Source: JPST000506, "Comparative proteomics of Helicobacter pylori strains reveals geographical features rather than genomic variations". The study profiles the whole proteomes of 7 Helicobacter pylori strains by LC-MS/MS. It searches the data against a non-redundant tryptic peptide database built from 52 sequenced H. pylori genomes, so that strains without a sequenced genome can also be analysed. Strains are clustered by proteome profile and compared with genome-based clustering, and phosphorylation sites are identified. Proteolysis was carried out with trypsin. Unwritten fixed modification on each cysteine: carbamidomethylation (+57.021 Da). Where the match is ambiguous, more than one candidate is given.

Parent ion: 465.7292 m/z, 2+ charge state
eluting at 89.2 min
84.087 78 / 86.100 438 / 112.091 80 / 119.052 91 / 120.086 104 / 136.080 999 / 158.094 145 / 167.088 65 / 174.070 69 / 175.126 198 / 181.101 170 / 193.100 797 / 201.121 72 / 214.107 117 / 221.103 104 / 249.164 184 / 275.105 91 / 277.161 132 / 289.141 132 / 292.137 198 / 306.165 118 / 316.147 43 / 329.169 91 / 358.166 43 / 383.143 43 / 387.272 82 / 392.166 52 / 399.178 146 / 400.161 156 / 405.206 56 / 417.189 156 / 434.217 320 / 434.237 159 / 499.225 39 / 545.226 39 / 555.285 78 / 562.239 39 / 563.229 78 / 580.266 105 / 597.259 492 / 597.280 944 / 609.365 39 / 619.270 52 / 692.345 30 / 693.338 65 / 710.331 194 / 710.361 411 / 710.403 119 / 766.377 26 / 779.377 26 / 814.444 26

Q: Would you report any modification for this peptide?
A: No, none to report.

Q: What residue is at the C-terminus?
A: R, that is, arginine.

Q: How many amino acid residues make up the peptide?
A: The peptide is 7 residues long.

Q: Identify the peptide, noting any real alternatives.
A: {"GYIYQMR": "confident, 99%"}

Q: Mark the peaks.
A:
* 597.280 = y4
* 193.100 = a2
* 710.361 = y5
* 434.217 = y3
* 417.189 = y3-NH3
* 158.094 = y1-NH3
* 306.165 = y2
* 580.266 = y4-NH3
* 693.338 = y5-NH3
* 405.206 = internal IYQ

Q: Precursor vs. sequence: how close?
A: +1.0 ppm, based on a calculated m/z of 465.7287.